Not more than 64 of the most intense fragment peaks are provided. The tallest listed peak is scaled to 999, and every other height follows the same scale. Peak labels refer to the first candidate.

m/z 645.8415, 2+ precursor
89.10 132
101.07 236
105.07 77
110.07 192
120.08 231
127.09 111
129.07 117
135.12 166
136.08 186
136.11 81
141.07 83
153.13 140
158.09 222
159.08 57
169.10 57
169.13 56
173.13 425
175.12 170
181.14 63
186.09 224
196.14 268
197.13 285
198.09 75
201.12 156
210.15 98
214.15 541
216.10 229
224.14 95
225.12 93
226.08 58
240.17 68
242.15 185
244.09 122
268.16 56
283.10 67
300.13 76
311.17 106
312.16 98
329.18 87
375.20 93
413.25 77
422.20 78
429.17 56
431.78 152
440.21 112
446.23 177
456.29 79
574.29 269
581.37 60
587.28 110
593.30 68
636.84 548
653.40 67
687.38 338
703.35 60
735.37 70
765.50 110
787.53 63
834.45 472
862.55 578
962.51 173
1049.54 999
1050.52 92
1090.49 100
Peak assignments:
mz,ion
175.12,y1+
375.20,y3+
446.23,y4+
574.29,y5+
687.38,y6+
834.45,y7+
962.51,y8+
1049.54,y9+
242.15,b2+
329.18,b3+
158.09,y1-NH3+
224.14,b2-H2O+
225.12,b2-NH3+
311.17,b3-H2O+
312.16,b3-NH3+
440.21,b4-NH3+
587.28,b5-NH3+
101.07,a1+
214.15,a2+
636.84,parent-H2O++
173.13,IS-CO internal
198.09,SQ-H2O internal
201.12,IS internal
216.10,SQ internal
120.08,immonium F
Possible peptides:
1. QISQFLQAAER, 99%
Elemental formula: C56H91N17O18
Monoisotopic mass: 1289.6728 Da
Share of listed intensity explained: 58%
Cleavages seen: 8 of 10

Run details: Sample from Homo sapiens. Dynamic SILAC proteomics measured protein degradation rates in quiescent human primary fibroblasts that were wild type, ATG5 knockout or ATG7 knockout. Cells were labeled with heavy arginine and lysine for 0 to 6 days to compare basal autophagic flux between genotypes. Experimental condition: strain: HCA2-hTert; material: primary fibroblasts; genotype: ATG7 knockout; treatment: heavy SILAC labeling (13C6 Arg, 13C6 Lys); time: 6 days of labeling; medium: SILAC MEM with 15% dialyzed FBS; setting: confluent quiescent culture. Fragmented using HCD.